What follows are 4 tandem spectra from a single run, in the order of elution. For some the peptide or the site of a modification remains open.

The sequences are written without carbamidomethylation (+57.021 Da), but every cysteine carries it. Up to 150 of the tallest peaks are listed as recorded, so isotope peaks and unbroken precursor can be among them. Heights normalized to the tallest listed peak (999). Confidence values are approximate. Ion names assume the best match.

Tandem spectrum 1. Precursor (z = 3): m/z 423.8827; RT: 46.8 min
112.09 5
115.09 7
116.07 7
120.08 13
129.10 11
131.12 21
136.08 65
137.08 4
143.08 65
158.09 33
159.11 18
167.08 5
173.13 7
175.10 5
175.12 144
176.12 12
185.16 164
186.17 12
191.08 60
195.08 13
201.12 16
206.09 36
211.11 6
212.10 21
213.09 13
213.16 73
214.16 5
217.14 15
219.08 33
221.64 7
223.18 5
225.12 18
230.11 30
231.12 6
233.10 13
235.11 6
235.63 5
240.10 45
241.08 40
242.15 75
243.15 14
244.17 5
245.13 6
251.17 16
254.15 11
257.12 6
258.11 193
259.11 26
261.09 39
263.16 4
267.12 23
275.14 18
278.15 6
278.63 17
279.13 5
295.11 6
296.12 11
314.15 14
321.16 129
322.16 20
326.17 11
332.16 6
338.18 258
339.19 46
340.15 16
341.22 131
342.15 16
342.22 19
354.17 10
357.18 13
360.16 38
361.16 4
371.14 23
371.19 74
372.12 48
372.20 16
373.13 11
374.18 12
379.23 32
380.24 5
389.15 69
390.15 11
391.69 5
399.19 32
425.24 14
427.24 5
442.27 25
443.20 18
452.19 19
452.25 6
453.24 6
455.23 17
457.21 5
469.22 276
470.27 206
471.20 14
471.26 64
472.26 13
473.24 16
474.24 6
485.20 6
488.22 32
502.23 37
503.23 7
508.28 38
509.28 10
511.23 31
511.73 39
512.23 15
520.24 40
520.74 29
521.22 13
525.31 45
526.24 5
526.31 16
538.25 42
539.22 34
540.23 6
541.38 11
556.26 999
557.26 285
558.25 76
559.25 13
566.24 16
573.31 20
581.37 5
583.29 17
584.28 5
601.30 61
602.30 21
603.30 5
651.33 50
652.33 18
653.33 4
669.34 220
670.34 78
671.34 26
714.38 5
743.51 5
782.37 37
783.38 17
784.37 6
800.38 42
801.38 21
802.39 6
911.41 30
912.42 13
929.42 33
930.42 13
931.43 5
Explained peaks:
112.09	immonium R-NH3
136.08	immonium Y
137.08	immonium Y isotope
158.09	y1-NH3+
173.13	internal-LS-CO
175.12	y1+
176.12	y1+ isotope
185.16	a2+
186.17	a2+ isotope
191.08	internal-SM-CO
201.12	internal-LS
213.16	b2+
214.16	b2+ isotope
217.14	internal-ML-CO
219.08	internal-SM
230.11	internal-QE-CO
231.12	internal-QE-CO isotope
233.10	internal-EM-CO
235.11	y3++
240.10	internal-QE-H2O
242.15	internal-LQ
243.15	internal-LQ isotope
245.13	internal-ML
258.11	internal-QE
259.11	internal-QE isotope
261.09	internal-EM
267.12	internal-MY-CO
278.63	y4++
279.13	y4++ isotope
295.11	internal-MY
314.15	internal-MLS-H2O
321.16	y2-NH3+
322.16	y2-NH3+ isotope
326.17	y5-H2O++
332.16	internal-MLS
338.18	y2+
339.19	y2+ isotope
341.22	b3+
342.22	b3+ isotope
371.14	internal-QEM-H2O
371.19	internal-LQE
372.20	internal-LQE isotope
374.18	internal-EML
389.15	internal-QEM
390.15	internal-QEM isotope
391.69	y6-H2O++
452.19	y3-NH3+
452.25	b4-H2O+
469.22	y3+
502.23	internal-LQEM
520.24	y8-H2O++
520.74	y8-H2O++ isotope
538.25	y4-H2O+
539.22	y4-NH3+
540.23	y4-NH3+ isotope
556.26	y4+
557.26	y4+ isotope
573.31	a5+
583.29	b5-H2O+
601.30	b5+
602.30	b5+ isotope
603.30	b5+ 2nd isotope
651.33	y5-H2O+
652.33	y5-H2O+ isotope
653.33	y5-H2O+ 2nd isotope
669.34	y5+
670.34	y5+ isotope
671.34	y5+ 2nd isotope
714.38	b6+
782.37	y6-H2O+
800.38	y6+
801.38	y6+ isotope
802.39	y6+ 2nd isotope
911.41	y7-H2O+
912.42	y7-H2O+ isotope
929.42	y7+
930.42	y7+ isotope
931.43	y7+ 2nd isotope
Match: VLQEMLSMYR
P(correct): 0.99
Mass error: +0.4 ppm
Protein's organism: Homo sapiens
Order not fixed by the main ion series: V1-L2

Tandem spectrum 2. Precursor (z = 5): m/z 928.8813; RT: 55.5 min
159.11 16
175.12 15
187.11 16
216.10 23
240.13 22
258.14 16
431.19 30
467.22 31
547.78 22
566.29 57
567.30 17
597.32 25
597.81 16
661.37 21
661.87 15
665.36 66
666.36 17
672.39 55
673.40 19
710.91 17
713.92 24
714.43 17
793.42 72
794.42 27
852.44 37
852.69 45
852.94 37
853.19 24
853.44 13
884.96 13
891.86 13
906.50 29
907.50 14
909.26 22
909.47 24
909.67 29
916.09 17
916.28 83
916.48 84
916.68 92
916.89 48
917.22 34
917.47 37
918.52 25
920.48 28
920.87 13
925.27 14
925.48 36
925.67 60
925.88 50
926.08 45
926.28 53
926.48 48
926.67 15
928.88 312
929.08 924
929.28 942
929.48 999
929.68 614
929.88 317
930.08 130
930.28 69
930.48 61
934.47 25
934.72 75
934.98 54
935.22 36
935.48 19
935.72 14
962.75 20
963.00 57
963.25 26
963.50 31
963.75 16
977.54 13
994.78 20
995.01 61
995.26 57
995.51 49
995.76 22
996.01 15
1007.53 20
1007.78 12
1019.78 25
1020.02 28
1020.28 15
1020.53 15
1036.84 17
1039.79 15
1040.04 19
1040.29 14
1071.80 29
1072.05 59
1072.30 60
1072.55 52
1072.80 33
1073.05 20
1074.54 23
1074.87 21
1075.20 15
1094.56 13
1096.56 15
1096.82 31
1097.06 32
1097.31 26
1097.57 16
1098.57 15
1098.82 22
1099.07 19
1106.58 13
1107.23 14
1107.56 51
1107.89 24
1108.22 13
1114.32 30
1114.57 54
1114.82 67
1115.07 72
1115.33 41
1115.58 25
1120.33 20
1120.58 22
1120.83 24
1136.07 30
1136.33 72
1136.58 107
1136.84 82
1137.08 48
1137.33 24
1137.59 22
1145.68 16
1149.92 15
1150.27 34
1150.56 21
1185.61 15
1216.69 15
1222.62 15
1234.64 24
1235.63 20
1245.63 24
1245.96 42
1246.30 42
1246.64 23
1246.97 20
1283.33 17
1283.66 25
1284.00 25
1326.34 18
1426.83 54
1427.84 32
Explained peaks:
159.11	a2+
175.12	y1+
187.11	b2+
240.13	b3-H2O+
258.14	b3+
467.22	y3+
547.78	b10++
566.29	y4+
567.30	y4+ isotope
597.32	b11++
597.81	b11++ isotope
661.37	b12++
661.87	b12++ isotope
665.36	y5+
666.36	y5+ isotope
710.91	b13++
793.42	y6+
794.42	y6+ isotope
906.50	y7+
916.09	precursor-CH4SO^5
916.28	precursor-CH4SO^5 isotope
916.48	precursor-CH4SO^5 2nd isotope
916.68	precursor-CH4SO^5 3rd isotope
925.27	precursor-H2O^5
925.48	precursor-NH3^5
925.67	precursor-NH3^5 isotope
925.88	precursor-NH3^5 2nd isotope
926.08	precursor-NH3^5 3rd isotope
928.88	precursor^5
929.08	precursor^5 isotope
929.28	precursor^5 2nd isotope
929.48	precursor^5 3rd isotope
977.54	y8+
1094.56	b10+
1096.56	y19-NH3++
1097.06	y19-NH3++ isotope
1097.57	y19-NH3++ 2nd isotope
1106.58	y9+
1107.23	y28+++
1107.56	y28+++ isotope
1107.89	y28+++ 2nd isotope
1108.22	y28+++ 3rd isotope
1149.92	y29+++
1234.64	y10+
1235.63	y10+ isotope
1245.63	b33+++
1245.96	b33+++ isotope
1246.30	b33+++ 2nd isotope
1246.64	b33+++ 3rd isotope
1283.33	b34+++
1283.66	b34+++ isotope
1284.00	b34+++ 2nd isotope
Match: VSAVEEVRSHVKVLQEM(ox)LSMYRRPGQAPPDQEALQVVYER
P(correct): 0.50
Alternative assignments: VSAVEEVRSHVKVLQEMLSM(ox)YRRPGQAPPDQEALQVVYER (0.40)
Too few site-determining ions to place the modification firmly.
Protein's organism: Homo sapiens

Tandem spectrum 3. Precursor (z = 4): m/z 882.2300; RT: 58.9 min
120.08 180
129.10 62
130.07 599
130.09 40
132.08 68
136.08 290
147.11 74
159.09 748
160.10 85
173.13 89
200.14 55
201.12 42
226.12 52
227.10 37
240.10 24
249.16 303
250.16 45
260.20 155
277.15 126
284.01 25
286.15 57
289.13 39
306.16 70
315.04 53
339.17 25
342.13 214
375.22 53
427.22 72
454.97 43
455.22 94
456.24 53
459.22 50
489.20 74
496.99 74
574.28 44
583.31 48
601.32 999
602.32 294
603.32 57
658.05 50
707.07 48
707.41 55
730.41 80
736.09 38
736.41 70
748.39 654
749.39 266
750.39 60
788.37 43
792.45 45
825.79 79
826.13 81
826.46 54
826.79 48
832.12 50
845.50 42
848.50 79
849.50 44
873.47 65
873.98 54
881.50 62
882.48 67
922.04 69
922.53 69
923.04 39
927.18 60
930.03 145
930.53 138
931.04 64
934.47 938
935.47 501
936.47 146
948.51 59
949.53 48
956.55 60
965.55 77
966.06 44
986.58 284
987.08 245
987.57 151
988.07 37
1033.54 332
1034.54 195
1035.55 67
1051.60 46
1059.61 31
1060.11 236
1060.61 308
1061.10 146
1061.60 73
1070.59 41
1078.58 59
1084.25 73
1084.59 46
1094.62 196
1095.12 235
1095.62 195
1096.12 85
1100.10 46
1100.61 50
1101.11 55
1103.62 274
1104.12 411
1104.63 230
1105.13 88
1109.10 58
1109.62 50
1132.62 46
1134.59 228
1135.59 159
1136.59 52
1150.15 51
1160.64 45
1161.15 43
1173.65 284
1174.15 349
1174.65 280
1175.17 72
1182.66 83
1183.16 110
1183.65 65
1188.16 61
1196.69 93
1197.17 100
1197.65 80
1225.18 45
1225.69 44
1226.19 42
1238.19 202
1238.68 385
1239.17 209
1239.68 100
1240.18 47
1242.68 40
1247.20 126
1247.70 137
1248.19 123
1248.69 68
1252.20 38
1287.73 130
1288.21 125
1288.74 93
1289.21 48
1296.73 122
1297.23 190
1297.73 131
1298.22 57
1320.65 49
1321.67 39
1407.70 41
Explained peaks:
120.08	immonium F
129.10	y1-H2O+
130.09	y1-NH3+
136.08	immonium Y
147.11	y1+
159.09	immonium W
160.10	immonium W isotope
173.13	internal-TV-CO
201.12	internal-TV
227.10	internal-PE
249.16	a2+
250.16	a2+ isotope
260.20	y2+
277.15	b2+
286.15	internal-VW
342.13	internal-PED
375.22	y3+
455.22	internal-PEDI
459.22	y7-NH3++
489.20	internal-FPED
583.31	y5-H2O+
601.32	y5+
602.32	y5+ isotope
658.05	b18+++
707.07	b19+++
707.41	b19+++ isotope
736.09	b20+++
736.41	b20+++ isotope
748.39	y6+
749.39	y6+ isotope
750.39	y6+ 2nd isotope
930.03	b17++
930.53	b17++ isotope
934.47	y7+
935.47	y7+ isotope
936.47	y7+ 2nd isotope
986.58	b18++
987.08	b18++ isotope
987.57	b18++ 2nd isotope
988.07	b18++ 3rd isotope
1033.54	y8+
1034.54	y8+ isotope
1051.60	b19-NH3++
1060.11	b19++
1060.61	b19++ isotope
1061.10	b19++ 2nd isotope
1061.60	b19++ 3rd isotope
1094.62	b20-H2O++
1095.12	b20-H2O++ isotope
1095.62	b20-H2O++ 2nd isotope
1096.12	b20-H2O++ 3rd isotope
1103.62	b20++
1104.12	b20++ isotope
1104.63	b20++ 2nd isotope
1105.13	b20++ 3rd isotope
1134.59	y9+
1135.59	y9+ isotope
1136.59	y9+ 2nd isotope
1173.65	b11-H2O+
1174.65	b11-H2O+ isotope
1188.16	b21-NH3++
1238.19	b22-H2O++
1238.68	b22-NH3++
1247.20	b22++
1247.70	b22++ isotope
1248.19	b22++ 2nd isotope
1248.69	b22++ 3rd isotope
1287.73	b23-H2O++
1296.73	b23++
1297.23	b23++ isotope
1297.73	b23++ 2nd isotope
1320.65	y10+
1407.70	y11+
Match: YLGSWATGKVKGRVIEILFSWTVWFPEDIK
P(correct): 0.90
Mass error: +1.4 ppm
Protein's organism: Homo sapiens
Order not fixed by the main ion series: Y1-L2, G3-I17, P26-E27

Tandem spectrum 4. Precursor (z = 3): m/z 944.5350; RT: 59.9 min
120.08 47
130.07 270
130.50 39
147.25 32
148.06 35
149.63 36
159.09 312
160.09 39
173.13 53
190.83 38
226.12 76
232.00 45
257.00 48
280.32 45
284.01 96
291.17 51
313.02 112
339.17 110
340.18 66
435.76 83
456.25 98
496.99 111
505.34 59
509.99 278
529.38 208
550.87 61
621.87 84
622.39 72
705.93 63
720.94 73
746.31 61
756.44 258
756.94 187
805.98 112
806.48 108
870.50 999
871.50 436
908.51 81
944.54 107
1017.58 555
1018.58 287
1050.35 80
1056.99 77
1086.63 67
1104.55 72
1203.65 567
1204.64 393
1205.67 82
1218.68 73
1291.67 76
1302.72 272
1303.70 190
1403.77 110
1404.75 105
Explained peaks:
120.08	immonium F
159.09	immonium W
160.09	immonium W isotope
435.76	y7++
529.38	y4+
621.87	b11++
805.98	b14-H2O++
806.48	b14-H2O++ isotope
870.50	y7+
871.50	y7+ isotope
944.54	precursor+++
1017.58	y8+
1018.58	y8+ isotope
1203.65	y9+
1204.64	y9+ isotope
1302.72	y10+
1403.77	y11+
Match: VKGRVIEILFSWTVWFPEDIKIR
P(correct): 0.90
Mass error: -2.3 ppm
Protein's organism: Homo sapiens
Order not fixed by the main ion series: V1-S11, P17-D19, I20-R23

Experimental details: The analysed material came from Homo sapiens. The protease here was trypsin. Peptide fragmentation: HCD.